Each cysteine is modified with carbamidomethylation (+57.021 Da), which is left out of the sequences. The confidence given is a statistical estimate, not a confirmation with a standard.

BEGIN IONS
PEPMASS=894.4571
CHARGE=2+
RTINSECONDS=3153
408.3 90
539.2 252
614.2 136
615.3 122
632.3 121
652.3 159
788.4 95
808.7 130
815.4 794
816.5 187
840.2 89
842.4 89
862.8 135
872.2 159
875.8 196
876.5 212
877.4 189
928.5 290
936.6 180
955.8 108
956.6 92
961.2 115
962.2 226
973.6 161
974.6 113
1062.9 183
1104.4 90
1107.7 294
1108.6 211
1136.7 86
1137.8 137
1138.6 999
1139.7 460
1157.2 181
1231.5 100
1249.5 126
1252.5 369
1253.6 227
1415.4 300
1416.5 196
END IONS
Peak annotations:
408.3 y3+ +M(ox)NK
539.2 y4+ +M
652.3 y5+ +I
815.4 y6+ +Y
928.5 y7+ +I
1138.6 y9+ +PI
1252.5 y10+ +N
808.7 y13++ +SIY
973.6 b9+
1136.7 b10+ +Y
632.3 b6-H2O+
842.4 b8-H2O+
816.5 y6+ isotope
974.6 b9+ isotope
1139.7 y9+ isotope
1253.6 y10+ isotope
Proposed sequence: TASIYNPIIYIMM(ox)NK, probability 0.85 / TASIYNPIIYIM(ox)MNK, probability 0.10
Elemental formula: C81H130N18O23S2
Bond coverage: 8 of 14
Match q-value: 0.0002
From protein: Rhodopsin (Rho, P51489)
Residues: 297-311
Protein's organism: Rattus norvegicus
Measured neutral mass: 1786.900 Da
Order taken from the database: T1-A2, S3-Y5, P7-I8, M13-K15

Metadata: The biological material was derived from Rattus norvegicus. The sample: strain: Brown Norway; material: retina. Proteins were subjected to digestion with trypsin. Instrument used: LTQ Orbitrap Velos. The fragment scans are low resolution (about ±0.5 m/z).